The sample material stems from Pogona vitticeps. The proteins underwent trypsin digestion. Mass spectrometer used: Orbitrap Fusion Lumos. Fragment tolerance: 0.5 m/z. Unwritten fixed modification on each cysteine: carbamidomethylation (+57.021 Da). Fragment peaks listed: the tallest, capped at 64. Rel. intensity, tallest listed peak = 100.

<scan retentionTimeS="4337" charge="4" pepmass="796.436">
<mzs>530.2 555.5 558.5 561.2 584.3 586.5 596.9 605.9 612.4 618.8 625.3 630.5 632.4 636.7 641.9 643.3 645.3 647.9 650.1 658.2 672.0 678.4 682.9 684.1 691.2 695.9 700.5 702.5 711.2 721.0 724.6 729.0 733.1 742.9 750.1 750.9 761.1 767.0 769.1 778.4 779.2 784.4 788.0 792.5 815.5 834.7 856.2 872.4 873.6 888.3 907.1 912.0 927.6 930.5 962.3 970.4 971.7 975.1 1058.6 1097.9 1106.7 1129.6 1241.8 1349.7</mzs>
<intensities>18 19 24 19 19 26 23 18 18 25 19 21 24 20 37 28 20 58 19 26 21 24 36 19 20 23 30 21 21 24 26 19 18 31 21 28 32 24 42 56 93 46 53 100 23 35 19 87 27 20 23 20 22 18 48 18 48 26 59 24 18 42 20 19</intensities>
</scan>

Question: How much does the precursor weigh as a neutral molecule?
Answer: Neutral mass: 3181.715 Da; formula: (m/z − 1.00728) × 4.

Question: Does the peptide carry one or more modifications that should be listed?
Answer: No.

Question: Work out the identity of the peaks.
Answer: 530.2 (y4) | 643.3 (y5) | 700.5 (y6) | 815.5 (y7) | 872.4 (y8) | 1058.6 (y10) | 1129.6 (y11) | 584.3 (b6) | 784.4 (b8) | 586.5 (b12++) | 778.4 (b16++) | 834.7 (b17++) | 927.6 (b19++) | 647.9 (b20+++) | 1106.7 (b23++) | 625.3 (y5-H2O) | 873.6 (y8 isotope)

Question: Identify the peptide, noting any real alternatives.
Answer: KAAIISAEGDSKAAELIANSLASVGDGLIELR
Confidence in the match: 0.99
Runners-up: n/a

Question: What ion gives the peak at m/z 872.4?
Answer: Identity of m/z 872.4: y8 - the last 8 residues (GDGLIELR), charge 1+.

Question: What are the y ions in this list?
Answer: y4, y5, y6, y7, y8, y10 and y11.

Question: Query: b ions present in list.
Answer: b6, b8, b12, b16, b17, b19, b20 and b23.